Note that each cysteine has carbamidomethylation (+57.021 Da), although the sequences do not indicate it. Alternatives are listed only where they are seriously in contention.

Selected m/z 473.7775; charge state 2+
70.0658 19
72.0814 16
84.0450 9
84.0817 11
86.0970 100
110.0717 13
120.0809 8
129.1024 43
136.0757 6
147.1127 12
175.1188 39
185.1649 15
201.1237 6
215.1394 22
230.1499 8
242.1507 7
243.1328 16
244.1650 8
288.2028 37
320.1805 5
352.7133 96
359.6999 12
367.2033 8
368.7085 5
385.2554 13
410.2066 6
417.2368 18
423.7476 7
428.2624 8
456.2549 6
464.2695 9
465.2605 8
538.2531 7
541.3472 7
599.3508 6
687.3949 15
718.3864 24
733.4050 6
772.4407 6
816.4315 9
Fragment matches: 175.1188 is y1 +R; 288.2028 is y2 +I; 385.2554 is y3 +P; 352.7133 is y5++ +YR; 417.2368 is y6++ +E; 243.1328 is b2 +IE; 772.4407 is b6; 687.3949 is y5-NH3; 816.4315 is y6-NH3; 215.1394 is a2; 465.2605 is precursor-NH3++; 70.0658 is imm(P); 84.0450 is imm(E-H2O); 86.0970 is imm(L/I); 136.0757 is imm(Y)
Proposed peptide: IEYRPIR
Match confidence: near certain, 98%
Molecular formula: C43H71N13O11
Error: +0.9 ppm
Bonds covered: 5 of 6
Protein match: Pyruvate carboxylase (PSYICH_LOCUS11609, A0A9P0CYZ9)
Protein positions: 26-32
Taxon: Psylliodes chrysocephalus
Neutral mass: 945.540 Da

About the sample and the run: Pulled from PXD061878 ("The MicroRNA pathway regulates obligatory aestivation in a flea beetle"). The specimen is from Psylliodes chrysocephalus. Proteolytic enzyme: trypsin. Acquisition details: instrument Q Exactive, fragmentation HCD.